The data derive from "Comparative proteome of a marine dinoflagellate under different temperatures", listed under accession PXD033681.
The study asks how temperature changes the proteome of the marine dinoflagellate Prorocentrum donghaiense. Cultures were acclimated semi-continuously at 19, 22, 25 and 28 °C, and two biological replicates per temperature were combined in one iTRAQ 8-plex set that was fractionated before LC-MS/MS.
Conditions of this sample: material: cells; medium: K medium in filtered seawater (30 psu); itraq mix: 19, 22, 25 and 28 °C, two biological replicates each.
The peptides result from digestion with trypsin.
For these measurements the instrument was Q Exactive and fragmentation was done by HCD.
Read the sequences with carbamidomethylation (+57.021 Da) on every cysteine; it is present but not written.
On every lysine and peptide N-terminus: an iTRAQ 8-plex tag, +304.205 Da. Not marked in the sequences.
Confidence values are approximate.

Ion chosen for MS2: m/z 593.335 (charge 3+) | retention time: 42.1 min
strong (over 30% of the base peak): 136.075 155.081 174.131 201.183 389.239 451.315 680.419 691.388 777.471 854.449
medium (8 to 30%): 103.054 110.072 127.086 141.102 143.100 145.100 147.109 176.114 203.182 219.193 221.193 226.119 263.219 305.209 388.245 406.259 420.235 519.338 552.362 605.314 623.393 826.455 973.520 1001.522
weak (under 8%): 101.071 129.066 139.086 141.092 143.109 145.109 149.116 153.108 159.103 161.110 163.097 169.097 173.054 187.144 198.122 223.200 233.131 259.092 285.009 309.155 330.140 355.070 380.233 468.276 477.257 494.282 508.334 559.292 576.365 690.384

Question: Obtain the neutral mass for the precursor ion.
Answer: Subtract 1.00728 from the m/z and multiply the result by 3: 1776.983 Da.

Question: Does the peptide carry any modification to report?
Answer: Negative.

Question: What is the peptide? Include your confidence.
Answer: TLGDYFPGATK (99%)

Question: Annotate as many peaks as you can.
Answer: 101.07 = internal-GA-CO; 127.09 = internal-PG-CO; 129.07 = internal-GA; 136.08 = imm(Y); 155.08 = internal-PG; 173.05 = internal-GD; 226.12 = internal-PGA; 305.21 = tag ion; 380.23 = y5-H2O^2; 389.24 = y5^2; 406.26 = b1; 451.32 = y1; 519.34 = b2; 552.36 = y2; 576.37 = b3; 623.39 = y3; 680.42 = y4; 691.39 = b4; 777.47 = y5; 826.46 = a5; 854.45 = b5; 973.52 = a6; 1001.52 = b6